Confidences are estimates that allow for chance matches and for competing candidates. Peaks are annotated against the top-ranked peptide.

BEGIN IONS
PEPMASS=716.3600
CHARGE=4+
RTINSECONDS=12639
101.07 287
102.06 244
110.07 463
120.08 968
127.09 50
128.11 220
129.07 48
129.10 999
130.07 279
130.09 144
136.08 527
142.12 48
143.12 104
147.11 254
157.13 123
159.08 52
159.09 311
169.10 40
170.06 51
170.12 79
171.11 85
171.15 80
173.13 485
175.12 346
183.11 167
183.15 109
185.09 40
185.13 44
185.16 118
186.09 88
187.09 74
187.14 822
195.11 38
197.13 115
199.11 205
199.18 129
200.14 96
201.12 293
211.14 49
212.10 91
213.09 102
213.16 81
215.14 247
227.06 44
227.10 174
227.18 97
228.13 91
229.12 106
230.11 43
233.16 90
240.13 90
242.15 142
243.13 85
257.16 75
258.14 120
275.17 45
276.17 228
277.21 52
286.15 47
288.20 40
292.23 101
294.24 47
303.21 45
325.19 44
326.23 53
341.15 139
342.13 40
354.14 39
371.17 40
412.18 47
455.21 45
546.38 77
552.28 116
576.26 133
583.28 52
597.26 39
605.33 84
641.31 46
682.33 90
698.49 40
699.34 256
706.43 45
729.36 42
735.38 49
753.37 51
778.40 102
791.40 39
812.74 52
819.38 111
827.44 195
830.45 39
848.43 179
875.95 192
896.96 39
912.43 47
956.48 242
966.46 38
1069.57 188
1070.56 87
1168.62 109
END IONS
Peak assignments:
y1 +R: 175.12
y2 +T: 276.17
y4 +FE: 552.28
y5 +F: 699.34
y6 +K: 827.44
y7 +E: 956.48
y8 +L: 1069.57
y9 +V: 1168.62
y14++: 875.95
y20+++: 812.74
b2 +VT: 201.12
b2-H2O: 183.11
a2: 173.13
internal PEN[Deamidated]: 342.13
internal PDEL: 455.21
imm. Q: 101.07
imm. E: 102.06
imm. F: 120.08
imm. W: 159.09
Putative IDs: {"VTPEN[Deamidated]AGQWKPDELQVLEKFFETR": "tentative, 50%", "VTPENAGQ[Deamidated]WKPDELQVLEKFFETR": "doubtful, 25%", "VTPENAGQWKPDELQVLEKFFETR at M+1": "doubtful, 15%"}
Protein's organism: Homo sapiens
Neutral mass: 2861.411 Da

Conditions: Sample: Homo sapiens. Sample details: material: peripheral blood mononuclear cells; treatment: inflammatory stimulation plus dexamethasone; extract: nuclear proteins; method: Q Exactive LC-MS/MS. Peptides were produced with trypsin as the protease. Frag. method: HCD.